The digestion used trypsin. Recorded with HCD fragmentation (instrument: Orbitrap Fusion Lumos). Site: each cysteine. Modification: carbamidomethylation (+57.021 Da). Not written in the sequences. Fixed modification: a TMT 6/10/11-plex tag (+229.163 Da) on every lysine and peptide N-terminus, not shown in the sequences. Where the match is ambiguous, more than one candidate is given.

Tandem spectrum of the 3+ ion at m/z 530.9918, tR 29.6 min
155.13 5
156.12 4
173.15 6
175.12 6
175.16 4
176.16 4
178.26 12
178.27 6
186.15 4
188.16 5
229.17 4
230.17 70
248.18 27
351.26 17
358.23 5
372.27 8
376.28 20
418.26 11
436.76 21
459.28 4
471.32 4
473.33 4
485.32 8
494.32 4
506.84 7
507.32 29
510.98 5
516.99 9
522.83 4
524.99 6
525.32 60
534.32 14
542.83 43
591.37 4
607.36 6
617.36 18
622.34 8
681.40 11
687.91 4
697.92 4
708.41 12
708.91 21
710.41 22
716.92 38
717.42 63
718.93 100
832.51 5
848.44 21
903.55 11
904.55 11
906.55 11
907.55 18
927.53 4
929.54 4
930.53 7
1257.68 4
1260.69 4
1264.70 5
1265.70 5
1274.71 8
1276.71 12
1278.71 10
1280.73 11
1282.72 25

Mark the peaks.
376.28 [y1 +K], 507.32 [y2 +M], 622.34 [y3 +D], 848.44 [y5 +PE], 372.27 [b2(2+) +KR], 485.32 [b4(2+) +PE], 542.83 [b5(2+) +D], 534.32 [b5-NH3(2+)], 524.99 [p-H2O(3+)], 525.32 [p-NH3(3+)], 230.17 [tag ion]

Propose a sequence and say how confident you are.
* KRPEDMK (confidence 98%)

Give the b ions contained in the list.
b2, b4 and b5.

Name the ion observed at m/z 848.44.
m/z: 848.44 | Ion: y5 | Description: the last 5 residues (PEDMK), charge 1+